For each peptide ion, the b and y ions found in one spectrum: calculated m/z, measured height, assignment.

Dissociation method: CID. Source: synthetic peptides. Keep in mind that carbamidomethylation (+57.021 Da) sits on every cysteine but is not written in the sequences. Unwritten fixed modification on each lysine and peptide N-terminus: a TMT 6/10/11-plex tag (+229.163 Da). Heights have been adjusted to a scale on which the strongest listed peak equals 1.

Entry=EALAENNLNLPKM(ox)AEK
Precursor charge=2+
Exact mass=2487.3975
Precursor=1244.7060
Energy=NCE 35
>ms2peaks
359.21:0.03 [b1] 376.28:0.11 [y1] 430.25:0.10 [b2]
505.32:0.06 [y2] 543.33:0.14 [b3] 576.36:0.08 [y3]
614.37:0.16 [b4] 702.92:0.01 [y8 2+] 723.39:0.04 [y4]
743.41:0.21 [b5] 759.46:0.01 [y9 2+] 816.48:0.05 [y10 2+]
857.46:0.14 [b6] 873.50:0.11 [y11 2+] 883.51:0.04 [b12 2+]
938.02:0.08 [y12 2+] 957.03:0.05 [b13 2+] 971.50:0.23 [b7]
973.54:0.08 [y13 2+] 992.55:0.03 [b14 2+] 1030.08:0.11 [y14 2+]
1057.07:0.11 [b15 2+] 1065.60:0.26 [y15 2+] 1080.65:0.06 [y5]
1084.58:0.28 [b8] 1177.70:1.00 [y6] 1198.63:0.48 [b9]
1290.79:0.22 [y7] 1311.71:1.00 [b10] 1404.83:0.21 [y8]
1408.76:0.02 [b11] 1517.91:0.12 [y9] 1631.96:0.09 [y10]
1746.00:0.12 [y11] 1766.02:0.13 [b12] 1875.04:0.06 [y12]
1913.06:0.04 [b13] 1946.08:0.09 [y13] 1984.09:0.03 [b14]

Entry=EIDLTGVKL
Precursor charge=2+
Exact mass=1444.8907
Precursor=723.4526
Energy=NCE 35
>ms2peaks
359.21:0.21 [b1] 472.30:0.11 [b2] 489.36:0.22 [y2]
587.32:1.00 [b3] 588.43:0.11 [y3] 645.45:0.26 [y4]
657.91:0.64 [b8 2+] 700.41:0.20 [b4] 746.50:0.26 [y5]
801.46:0.14 [b5] 858.48:0.15 [b6] 859.58:0.83 [y6]
957.55:0.17 [b7] 974.61:0.27 [y7] 1087.69:0.22 [y8]

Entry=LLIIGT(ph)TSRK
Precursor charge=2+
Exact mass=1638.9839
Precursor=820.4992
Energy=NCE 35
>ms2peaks
343.25:0.38 [b1] 376.28:0.47 [y1] 456.34:0.58 [b2]
479.75:0.02 [y6 2+] 532.38:0.11 [y2] 536.29:0.03 [y7 2+]
569.42:0.76 [b3] 592.83:0.62 [y8 2+] 619.41:0.26 [y3]
649.38:0.17 [y9 2+] 682.51:0.58 [b4] 720.46:1.00 [y4]
739.53:0.40 [b5] 901.47:0.10 [y5] 920.54:0.02 [b6]
958.49:0.24 [y6] 1021.59:0.03 [b7] 1071.58:0.26 [y7]
1108.62:0.05 [b8] 1184.66:0.37 [y8] 1264.72:0.30 [b9]
1297.74:0.15 [y9]

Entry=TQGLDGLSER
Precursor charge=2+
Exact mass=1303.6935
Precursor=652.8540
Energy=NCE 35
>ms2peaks
331.22:0.07 [b1] 338.67:0.01 [y6 2+] 391.19:0.02 [y3]
459.28:0.05 [b2] 487.75:0.01 [y9 2+] 504.28:0.01 [y4]
516.30:0.05 [b3] 561.30:1.00 [y5] 629.38:0.10 [b4]
676.33:0.04 [y6] 744.41:0.98 [b5] 789.41:0.01 [y7]
801.43:0.08 [b6] 846.43:0.08 [y8] 914.51:0.15 [b7]
974.49:0.06 [y9] 1001.55:0.05 [b8] 1130.59:0.19 [b9]

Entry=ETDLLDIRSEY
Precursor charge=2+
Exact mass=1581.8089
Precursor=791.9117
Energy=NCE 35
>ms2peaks
359.21:0.02 [b1] 460.26:0.01 [b2] 504.77:0.04 [y8 2+]
554.26:0.02 [y4] 575.29:0.26 [b3] 593.34:0.05 [b8 2+]
636.85:0.02 [b9 2+] 667.34:0.98 [y5] 688.37:0.06 [b4]
701.37:0.09 [b10 2+] 782.37:0.03 [y6] 801.46:0.04 [b5]
895.45:0.01 [y7] 916.48:1.00 [b6] 1008.54:0.19 [y8]
1029.57:0.03 [b7] 1123.56:0.01 [y9] 1224.61:0.03 [y10]

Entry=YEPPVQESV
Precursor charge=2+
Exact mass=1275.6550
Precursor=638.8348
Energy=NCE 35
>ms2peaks
205.12:0.09 [y2] 334.16:0.18 [y3] 393.23:0.09 [b1]
462.22:0.37 [y4] 522.28:0.74 [b2] 561.29:0.04 [y5]
619.33:0.05 [b3] 658.34:0.02 [y6] 716.38:0.02 [b4]
755.39:0.53 [y7] 815.45:1.00 [b5] 884.44:0.04 [y8]
943.51:0.54 [b6] 1072.55:0.26 [b7]

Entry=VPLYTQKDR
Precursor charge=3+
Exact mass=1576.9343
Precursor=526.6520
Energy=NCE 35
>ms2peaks
175.12:0.14 [y1] 329.24:0.27 [b1] 438.76:0.02 [y5 2+]
520.29:0.05 [y6 2+] 539.38:0.12 [b3] 625.36:0.55 [y8 2+]
644.91:0.07 [b7 2+] 702.44:1.00 [b4] 803.49:0.01 [b5]
876.51:0.01 [y5] 1249.71:0.01 [y8]

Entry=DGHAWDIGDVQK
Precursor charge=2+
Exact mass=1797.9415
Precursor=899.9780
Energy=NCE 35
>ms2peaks
345.20:0.22 [b1] 376.28:0.29 [y1] 402.22:0.08 [b2]
456.21:0.02 [b6 2+] 504.33:0.13 [y2] 512.76:0.04 [b7 2+]
539.28:0.32 [b3] 541.27:0.02 [b8 2+] 598.78:0.06 [b9 2+]
603.40:1.00 [y3] 610.31:0.35 [b4] 648.31:0.02 [b10 2+]
699.37:0.03 [y10 2+] 712.34:0.02 [b11 2+] 718.43:0.12 [y4]
727.88:0.05 [y11 2+] 775.45:0.44 [y5] 796.39:0.28 [b5]
888.54:0.83 [y6] 911.42:0.94 [b6] 1003.56:0.34 [y7]
1024.51:0.23 [b7] 1081.53:0.10 [b8] 1189.64:0.40 [y8]
1196.55:0.84 [b9] 1260.68:0.29 [y9] 1295.62:0.10 [b10]
1397.74:0.03 [y10] 1423.68:0.14 [b11] 1454.76:0.25 [y11]

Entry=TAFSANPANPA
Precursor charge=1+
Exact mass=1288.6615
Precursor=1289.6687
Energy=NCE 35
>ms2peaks
402.26:0.01 [b2] 549.32:0.04 [b3] 636.36:0.07 [b4]
707.39:0.12 [b5] 821.44:0.57 [b6] 918.49:0.05 [b7]
989.53:0.19 [b8] 1103.57:1.00 [b9] 1200.62:0.04 [b10]

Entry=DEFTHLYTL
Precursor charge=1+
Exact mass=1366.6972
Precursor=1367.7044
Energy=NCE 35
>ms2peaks
474.24:0.08 [b2] 621.31:0.14 [b3] 646.36:0.02 [y5]
722.36:0.22 [b4] 747.40:0.02 [y6] 859.41:0.71 [b5]
894.47:0.02 [y7] 972.50:1.00 [b6] 1023.51:0.09 [y8]
1135.56:0.93 [b7] 1236.61:0.21 [b8]